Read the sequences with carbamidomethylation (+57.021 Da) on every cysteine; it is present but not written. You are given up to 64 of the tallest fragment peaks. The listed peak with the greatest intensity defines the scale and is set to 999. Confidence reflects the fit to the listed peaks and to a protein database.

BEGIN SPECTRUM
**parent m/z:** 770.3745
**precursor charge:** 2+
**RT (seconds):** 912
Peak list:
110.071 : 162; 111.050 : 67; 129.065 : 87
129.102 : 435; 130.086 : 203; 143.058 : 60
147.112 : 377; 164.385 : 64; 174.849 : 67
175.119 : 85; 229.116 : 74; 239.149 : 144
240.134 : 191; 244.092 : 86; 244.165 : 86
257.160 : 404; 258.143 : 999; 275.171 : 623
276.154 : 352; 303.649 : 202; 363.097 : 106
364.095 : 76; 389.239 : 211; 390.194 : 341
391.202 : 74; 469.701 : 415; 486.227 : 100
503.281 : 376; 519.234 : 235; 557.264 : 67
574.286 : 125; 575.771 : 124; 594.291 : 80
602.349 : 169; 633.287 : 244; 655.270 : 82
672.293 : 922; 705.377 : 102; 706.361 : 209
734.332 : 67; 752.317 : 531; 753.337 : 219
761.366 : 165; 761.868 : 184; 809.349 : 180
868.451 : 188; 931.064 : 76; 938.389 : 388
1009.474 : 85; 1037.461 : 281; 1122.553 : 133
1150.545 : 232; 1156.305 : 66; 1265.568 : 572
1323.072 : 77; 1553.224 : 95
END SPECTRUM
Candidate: RAEEADHEVLDQK (very strong)
Modified residues: none; Elemental formula: C63H102N20O25; Precursor mass error: +1.3 ppm; Organism: Homo sapiens; Precursor neutral mass: 1538.734 Da; Order taken from the database: R1-E4
Fragment ions: y2-NH3 at 258.143; b6 at 672.293; y2 at 275.171; b11 at 1265.568; y1-H2O at 129.102; b8^2 at 469.701; y2-H2O at 257.160; b8 at 938.389; y1 at 147.112; y4 at 503.281; y3 at 390.194; b9 at 1037.461; b11^2 at 633.287; b9^2 at 519.234; b10 at 1150.545; y1-NH3 at 130.086; y7 at 868.451; precursor-H2O^2+i at 761.868; b7 at 809.349; y5 at 602.349; precursor-H2O^2 at 761.366; immonium H at 110.071; a10 at 1122.553; b10^2 at 575.771; b4 at 486.227; internal DQ at 244.092; b6-NH3 at 655.270; internal EV at 229.116; b5 at 557.264

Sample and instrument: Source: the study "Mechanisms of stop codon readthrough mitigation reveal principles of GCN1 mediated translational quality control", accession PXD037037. The study's record names Caenorhabditis elegans and Homo sapiens. Digestion of the proteins employed trypsin. How were the spectra acquired? On Q Exactive HF, using HCD.